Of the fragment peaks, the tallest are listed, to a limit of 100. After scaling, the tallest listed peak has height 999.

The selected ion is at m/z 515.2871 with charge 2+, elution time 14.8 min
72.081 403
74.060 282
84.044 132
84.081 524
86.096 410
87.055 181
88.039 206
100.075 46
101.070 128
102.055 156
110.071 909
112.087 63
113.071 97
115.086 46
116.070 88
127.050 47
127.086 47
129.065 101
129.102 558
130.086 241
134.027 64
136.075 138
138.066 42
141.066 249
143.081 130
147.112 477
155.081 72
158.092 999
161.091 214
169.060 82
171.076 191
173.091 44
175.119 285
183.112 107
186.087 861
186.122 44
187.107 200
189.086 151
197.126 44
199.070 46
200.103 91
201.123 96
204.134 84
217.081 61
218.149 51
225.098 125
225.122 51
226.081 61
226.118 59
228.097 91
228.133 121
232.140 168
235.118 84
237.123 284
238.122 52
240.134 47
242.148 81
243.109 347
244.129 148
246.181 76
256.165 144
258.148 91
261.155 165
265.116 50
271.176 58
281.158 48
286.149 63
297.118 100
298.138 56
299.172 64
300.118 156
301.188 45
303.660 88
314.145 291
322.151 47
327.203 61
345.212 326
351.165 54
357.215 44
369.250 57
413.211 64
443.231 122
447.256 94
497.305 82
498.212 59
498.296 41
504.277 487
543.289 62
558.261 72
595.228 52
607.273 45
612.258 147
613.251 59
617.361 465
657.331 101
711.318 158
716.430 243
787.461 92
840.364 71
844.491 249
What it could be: {"NAGAVIGK(cm)GGK": "75%"}
Fragment assignments:
* 158.09 = a2
* 186.09 = b2
* 129.10 = y1-H2O
* 84.08 = imm K-NH3
* 504.28 = y5
* 147.11 = y1
* 617.36 = y6
* 86.10 = imm L/I
* 72.08 = imm V
* 243.11 = b3
* 314.15 = b4
* 844.49 = y9
* 716.43 = y7
* 130.09 = y1-NH3
* 187.11 = y2-NH3
* 87.06 = a1
* 261.16 = y3
* 244.13 = y3-NH3
* 101.07 = internal AG-CO
* 225.10 = b3-H2O
* 228.13 = internal GAV
* 129.07 = internal AG
* 297.12 = b4-NH3
* 447.26 = y4
* 787.46 = y8
* 200.10 = internal AGA
* 204.13 = y2
* 169.06 = b2-NH3
* 299.17 = internal AGAV
* 413.21 = b5
* 286.15 = a4
* 226.08 = b3-NH3
* 186.12 = y2-H2O
* 357.22 = internal IGK(cm)

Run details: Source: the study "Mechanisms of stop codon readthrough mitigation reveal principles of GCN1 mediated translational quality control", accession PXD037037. The study covers Caenorhabditis elegans and Homo sapiens. Cleaved with trypsin. Instrument: Q Exactive HF, HCD.